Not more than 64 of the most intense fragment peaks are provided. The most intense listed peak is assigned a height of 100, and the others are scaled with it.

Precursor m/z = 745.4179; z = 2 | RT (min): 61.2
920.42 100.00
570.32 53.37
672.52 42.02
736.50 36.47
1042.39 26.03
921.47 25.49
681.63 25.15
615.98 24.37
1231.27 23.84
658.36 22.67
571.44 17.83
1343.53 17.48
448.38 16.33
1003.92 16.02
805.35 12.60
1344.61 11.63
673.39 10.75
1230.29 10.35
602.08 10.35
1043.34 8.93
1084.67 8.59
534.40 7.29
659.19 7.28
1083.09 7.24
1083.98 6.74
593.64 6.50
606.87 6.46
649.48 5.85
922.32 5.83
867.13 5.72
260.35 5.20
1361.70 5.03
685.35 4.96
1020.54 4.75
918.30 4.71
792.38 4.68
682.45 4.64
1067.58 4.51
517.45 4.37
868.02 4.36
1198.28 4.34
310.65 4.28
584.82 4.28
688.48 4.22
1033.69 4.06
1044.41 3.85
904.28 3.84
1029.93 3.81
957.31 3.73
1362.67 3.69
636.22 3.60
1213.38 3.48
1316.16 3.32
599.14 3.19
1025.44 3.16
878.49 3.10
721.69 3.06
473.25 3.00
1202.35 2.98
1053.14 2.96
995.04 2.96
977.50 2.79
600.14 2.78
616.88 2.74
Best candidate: KYRPLFDYFLK
Confidence: 99%
Modified residues: none | Elemental formula: C75H108N16O16 | Precursor mass error: +5.6 ppm | Protein's organism: Homo sapiens | Measured neutral mass: 1488.821 Da
Labelled peaks: 570.32 y4, 685.35 y5, 473.25 y7(2+), 1042.39 y8, 1361.70 y10, 681.63 y10(2+), 448.38 b3, 658.36 b5, 805.35 b6, 920.42 b7, 615.98 b9(2+), 1343.53 b10, 1025.44 y8-17, 1213.38 b9-17, 672.52 b10(2+) or y10-18(2+), 736.50 parent-18(2+), 571.44 y4+i, 659.19 b5+i, 921.47 b7+i, 1043.34 y8+i, 1344.61 b10+i, 1362.67 y10+i

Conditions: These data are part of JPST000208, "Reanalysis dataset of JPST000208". The sample was taken from Homo sapiens. The sample: material: cultured cells; health: colorectal cancer; mixed cell lines: SW480 (non-metastatic) and SW620 (metastatic). enzyme=trypsin. Instrument for these spectra: LTQ Orbitrap Velos. Low-resolution MS/MS; allow 0.5 m/z on fragment masses.